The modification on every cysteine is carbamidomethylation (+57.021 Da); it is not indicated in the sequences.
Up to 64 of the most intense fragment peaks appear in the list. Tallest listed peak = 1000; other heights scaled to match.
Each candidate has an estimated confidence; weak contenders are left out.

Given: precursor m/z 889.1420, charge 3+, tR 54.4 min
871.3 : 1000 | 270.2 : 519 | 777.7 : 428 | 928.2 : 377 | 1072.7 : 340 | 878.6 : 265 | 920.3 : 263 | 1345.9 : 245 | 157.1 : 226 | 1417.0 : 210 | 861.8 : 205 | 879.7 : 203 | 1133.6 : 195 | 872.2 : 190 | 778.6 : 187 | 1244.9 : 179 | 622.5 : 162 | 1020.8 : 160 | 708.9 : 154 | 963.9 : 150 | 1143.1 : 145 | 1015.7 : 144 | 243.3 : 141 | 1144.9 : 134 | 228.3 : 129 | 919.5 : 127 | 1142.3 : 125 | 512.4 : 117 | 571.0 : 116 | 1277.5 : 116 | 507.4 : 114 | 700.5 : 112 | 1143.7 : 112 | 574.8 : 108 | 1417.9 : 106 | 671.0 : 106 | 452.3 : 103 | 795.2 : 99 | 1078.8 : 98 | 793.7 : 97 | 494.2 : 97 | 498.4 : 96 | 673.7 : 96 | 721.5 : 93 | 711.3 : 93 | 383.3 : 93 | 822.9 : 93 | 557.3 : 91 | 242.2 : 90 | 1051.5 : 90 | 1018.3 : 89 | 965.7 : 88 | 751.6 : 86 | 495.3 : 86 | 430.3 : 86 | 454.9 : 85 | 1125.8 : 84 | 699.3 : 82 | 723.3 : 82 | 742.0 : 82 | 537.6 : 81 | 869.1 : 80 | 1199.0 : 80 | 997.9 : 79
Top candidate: (carb)-LLLENNANPNLATTAGHTPLHIAAR
Confidence: moderate
Precursor neutral mass: 2664.404 Da
Explained peaks: b1 or y1-H2O (157.1) | y2-H2O (228.3) | a2 (242.2) | b2 (270.2) | b3 (383.3) | y4 (430.3) | b4 (512.4) | y13²⁺ (673.7) | y14²⁺ (708.9) | y7 (777.7) | y7 13C (778.6) | y16²⁺ (822.9) | y17²⁺ (871.3) | y8 (878.6) | y18²⁺ (928.2) | y19²⁺ (963.9) | y9-H2O (997.9) | y9 (1015.7) | y20²⁺ (1020.8) | y10 (1072.7) | y11-H2O (1125.8) | y22²⁺ (1142.3) | y11 (1143.7) | y23²⁺ (1199.0) | y12 (1244.9) | y13 (1345.9) | y14 (1417.0) | y14 13C (1417.9)

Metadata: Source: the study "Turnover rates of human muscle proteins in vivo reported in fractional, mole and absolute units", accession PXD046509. Organism(s): Homo sapiens. Conditions of this sample: material: vastus lateralis muscle; clinical group: healthy, physically active; treatment: daily deuterium oxide (D2O) intake; time: day 8 of D2O intake. Digestion: trypsin. Mass spectrometer Q Exactive HF, fragmentation HCD. The fragment scans are low resolution (about ±0.5 m/z).